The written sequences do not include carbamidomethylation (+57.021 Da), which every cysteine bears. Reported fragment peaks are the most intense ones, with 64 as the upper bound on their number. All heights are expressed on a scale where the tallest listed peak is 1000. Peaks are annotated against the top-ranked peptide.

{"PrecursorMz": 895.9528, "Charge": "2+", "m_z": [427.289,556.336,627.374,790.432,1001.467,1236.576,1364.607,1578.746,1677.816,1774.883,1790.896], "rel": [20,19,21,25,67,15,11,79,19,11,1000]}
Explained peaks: {"b3": 427.289, "b4": 556.336, "b5": 627.374, "b6": 790.432, "y8": 1001.467, "y11": 1364.607, "y12": 1578.746, "y13": 1677.816, "precursor": 1790.896}
First choice: IVK(hib)EAYPDHTQFEK
Reliability: low, 40%
Measured neutral mass: 1789.891 Da

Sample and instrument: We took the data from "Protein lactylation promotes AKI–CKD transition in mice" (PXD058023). This one is from Mus musculus. Sample details: material: kidney. Digest: trypsin. Tandem mass spectra were obtained on timsTOF Pro. These are deconvoluted peaks, so an ion of higher charge, the precursor included, can appear at its 1+ m/z.